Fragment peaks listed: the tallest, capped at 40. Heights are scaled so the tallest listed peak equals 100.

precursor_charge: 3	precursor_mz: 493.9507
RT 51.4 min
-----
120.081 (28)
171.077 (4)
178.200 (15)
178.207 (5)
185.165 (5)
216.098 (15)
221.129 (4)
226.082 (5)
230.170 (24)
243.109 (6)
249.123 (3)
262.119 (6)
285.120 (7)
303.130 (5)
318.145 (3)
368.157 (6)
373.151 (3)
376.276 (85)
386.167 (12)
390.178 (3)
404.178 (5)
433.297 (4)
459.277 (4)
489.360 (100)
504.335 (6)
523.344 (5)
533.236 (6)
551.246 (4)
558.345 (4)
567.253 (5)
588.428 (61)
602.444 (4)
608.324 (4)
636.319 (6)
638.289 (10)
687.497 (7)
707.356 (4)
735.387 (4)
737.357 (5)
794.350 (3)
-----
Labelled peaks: y1 = 376.28; y2 = 489.36; y3 = 588.43; y4 = 687.50; b2 = 216.10; b3 = 303.13; b4 = 404.18; b5 = 551.25; b3-H2O = 285.12; b4-H2O = 386.17; b5-H2O = 533.24; internal TF-CO = 221.13; internal NQ = 243.11; internal TF = 249.12; internal FN = 262.12; internal FNQ = 390.18; immonium F = 120.08; intact tag = 230.17
Possible sequences:
#1 TNSTFNQVVLK[TMT6plex] (prob. 0.99)
Intensity explained: 77%; Bonds covered: 8 of 10; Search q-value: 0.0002

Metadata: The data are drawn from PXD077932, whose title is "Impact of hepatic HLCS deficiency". The analysed material came from Mus musculus. Conditions of this sample: run type: fraction series; material: liver; genotype: Hlcs floxed; time: 24 h fasted; tmt mix: eGFP-injected control and iCre-injected Hlcs liver knockout; fraction: 13. Proteins were digested with trypsin. Note that the data were acquired on Orbitrap Fusion Lumos with HCD fragmentation.